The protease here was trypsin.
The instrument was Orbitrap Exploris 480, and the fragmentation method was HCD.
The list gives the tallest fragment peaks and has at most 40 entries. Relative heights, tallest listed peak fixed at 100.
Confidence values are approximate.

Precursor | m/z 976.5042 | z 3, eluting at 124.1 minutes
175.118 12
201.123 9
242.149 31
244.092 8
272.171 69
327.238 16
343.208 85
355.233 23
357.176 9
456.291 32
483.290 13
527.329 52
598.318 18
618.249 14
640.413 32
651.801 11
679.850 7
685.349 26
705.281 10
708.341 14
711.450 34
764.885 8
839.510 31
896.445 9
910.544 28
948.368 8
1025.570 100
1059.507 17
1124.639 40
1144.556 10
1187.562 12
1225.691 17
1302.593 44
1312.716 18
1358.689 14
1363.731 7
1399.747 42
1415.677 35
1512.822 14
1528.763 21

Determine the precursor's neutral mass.
The expression (m/z − 1.00728) × 3 evaluates to 2926.491 Da.

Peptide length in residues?
Its length is 28 residues.

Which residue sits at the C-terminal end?
R, that is, arginine.

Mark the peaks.
m/z 175.118: y1
m/z 272.171: y2
m/z 343.208: y3
m/z 456.291: y4
m/z 527.329: y5
m/z 640.413: y6
m/z 711.450: y7
m/z 839.510: y8
m/z 910.544: y9
m/z 1025.570: y10
m/z 1124.639: y11
m/z 1225.691: y12
m/z 1312.716: y13
m/z 1399.747: y14
m/z 1512.822: y15
m/z 242.149: b3
m/z 355.233: b4
m/z 483.290: b5
m/z 598.318: b6
m/z 685.349: b7
m/z 896.445: b9
m/z 1059.507: b10
m/z 1187.562: b11
m/z 1302.593: b12
m/z 1415.677: b13
m/z 1528.763: b14
m/z 327.238: a4
m/z 201.123: int. IS
m/z 244.092: int. QD
m/z 357.176: int. IQD
m/z 618.249: int. PNYQD

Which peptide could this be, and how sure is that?
#1 AGLIQDSPNYQDIISSTVDAQALALAPR (prob. 0.99)